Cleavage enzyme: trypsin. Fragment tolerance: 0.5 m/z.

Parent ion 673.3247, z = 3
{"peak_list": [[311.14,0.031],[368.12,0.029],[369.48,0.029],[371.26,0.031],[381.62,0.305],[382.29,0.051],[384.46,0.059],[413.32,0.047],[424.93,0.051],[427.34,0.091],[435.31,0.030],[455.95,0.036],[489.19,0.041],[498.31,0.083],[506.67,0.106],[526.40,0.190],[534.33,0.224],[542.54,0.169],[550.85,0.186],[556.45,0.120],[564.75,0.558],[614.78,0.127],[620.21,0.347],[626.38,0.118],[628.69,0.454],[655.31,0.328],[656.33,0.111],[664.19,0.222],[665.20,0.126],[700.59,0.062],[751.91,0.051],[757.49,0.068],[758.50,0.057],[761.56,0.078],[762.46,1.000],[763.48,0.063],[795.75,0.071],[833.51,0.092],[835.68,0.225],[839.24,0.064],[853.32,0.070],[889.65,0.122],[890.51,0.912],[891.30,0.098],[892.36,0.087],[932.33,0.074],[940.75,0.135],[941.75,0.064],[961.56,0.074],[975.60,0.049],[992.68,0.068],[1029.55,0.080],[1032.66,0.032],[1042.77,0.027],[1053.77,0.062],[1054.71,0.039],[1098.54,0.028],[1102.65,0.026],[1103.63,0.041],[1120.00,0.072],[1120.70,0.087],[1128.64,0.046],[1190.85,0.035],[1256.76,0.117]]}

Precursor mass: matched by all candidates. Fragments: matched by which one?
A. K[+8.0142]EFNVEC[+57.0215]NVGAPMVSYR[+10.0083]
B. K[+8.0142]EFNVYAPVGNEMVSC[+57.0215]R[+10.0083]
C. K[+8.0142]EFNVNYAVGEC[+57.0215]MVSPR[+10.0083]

Which one? A, K[+8.0142]EFNVEC[+57.0215]NVGAPMVSYR[+10.0083]. Per candidate, the matched b and y ions number 17 for A, 4 for B and 4 for C.

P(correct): 0.99
Marked peaks:
y6 762.46
y8 890.51
b9^2+ 564.75
b11^2+ 628.69
y6^2+ 381.62
y4 534.33
b5 626.38
b11 1256.76
y7 833.51
b8 1029.55
y6 isotope 763.48
b3 413.32
b9 1128.64
y10 1103.63
y3 435.31